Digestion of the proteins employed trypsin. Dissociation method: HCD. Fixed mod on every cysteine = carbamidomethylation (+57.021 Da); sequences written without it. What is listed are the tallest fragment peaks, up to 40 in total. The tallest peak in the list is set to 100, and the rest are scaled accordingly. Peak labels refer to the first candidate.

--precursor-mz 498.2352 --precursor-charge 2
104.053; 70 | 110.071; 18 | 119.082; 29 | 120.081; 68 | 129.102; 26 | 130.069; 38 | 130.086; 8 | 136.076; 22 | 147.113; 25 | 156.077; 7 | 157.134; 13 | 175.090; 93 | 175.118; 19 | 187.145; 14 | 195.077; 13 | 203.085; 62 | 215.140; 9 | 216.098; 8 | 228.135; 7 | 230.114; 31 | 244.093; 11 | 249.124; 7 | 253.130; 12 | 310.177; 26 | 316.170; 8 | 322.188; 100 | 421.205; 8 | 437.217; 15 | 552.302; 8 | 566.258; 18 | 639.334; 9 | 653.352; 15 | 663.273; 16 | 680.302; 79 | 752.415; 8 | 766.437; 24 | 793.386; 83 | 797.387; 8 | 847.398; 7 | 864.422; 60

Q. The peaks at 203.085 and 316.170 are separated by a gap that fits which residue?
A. The residue matching the gap of 113.085 is leucine or isoleucine (L/I), residue mass 113.084.

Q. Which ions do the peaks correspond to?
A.
immonium M 104.053
immonium F 120.081
a2 175.090
y1 175.118
b2 203.085
internal-NE-CO 216.098
internal-LN 228.135
internal-NE 244.093
b3 316.170
y2 322.188
y3 437.217
y4 566.258
y5-NH3 663.273
y5 680.302
y6 793.386
y7-NH3 847.398
y7 864.422

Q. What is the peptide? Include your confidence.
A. MALNEDFR
Reliability: firm
Other candidates: none close

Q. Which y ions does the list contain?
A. y1, y2, y3, y4, y5, y6 and y7.